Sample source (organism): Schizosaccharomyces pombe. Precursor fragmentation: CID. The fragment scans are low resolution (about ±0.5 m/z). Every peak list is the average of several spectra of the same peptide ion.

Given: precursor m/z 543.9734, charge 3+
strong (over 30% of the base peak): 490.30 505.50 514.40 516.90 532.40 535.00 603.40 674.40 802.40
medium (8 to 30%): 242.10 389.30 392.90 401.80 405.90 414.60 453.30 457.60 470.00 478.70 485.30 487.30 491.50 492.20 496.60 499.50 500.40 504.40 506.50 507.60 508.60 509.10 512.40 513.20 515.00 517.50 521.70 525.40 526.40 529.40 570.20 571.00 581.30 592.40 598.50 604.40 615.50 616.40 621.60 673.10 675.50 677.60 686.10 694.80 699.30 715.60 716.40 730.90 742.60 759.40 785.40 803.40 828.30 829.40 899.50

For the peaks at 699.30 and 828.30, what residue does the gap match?
The two peaks differ by 129.00; this matches glutamate (E), residue mass 129.04.

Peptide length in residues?
Peptide length = 14 residues.

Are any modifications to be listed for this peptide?
Modifications to report: none.

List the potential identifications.
LKNELTEQAITLEK (almost certain)

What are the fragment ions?
242.10 b2+, 389.30 y3+, 401.80 y7++, 478.70 b8++, 485.30 b4+, 490.30 y4+, 505.50 b9-H2O++, 514.40 b9++, 516.90 y9++, 581.30 b5-NH3+, 603.40 y5+, 604.40 y5+ isotope, 621.60 b11++, 674.40 y6+, 675.50 y6+ isotope, 694.80 y12++, 699.30 b6+, 742.60 b13++, 802.40 y7+, 803.40 y7+ isotope, 828.30 b7+, 829.40 b7+ isotope

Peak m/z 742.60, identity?
At m/z 742.60: b13++, corresponding to the first 13 residues (LKNELTEQAITLE), charge 2+.

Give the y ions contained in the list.
y3, y4, y5, y6, y7, y9 and y12.

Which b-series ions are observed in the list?
b2, b4, b6, b7, b8, b9, b11 and b13.

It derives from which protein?
MICOS complex subunit mic60 (mic60, O59725), residues 310 to 323.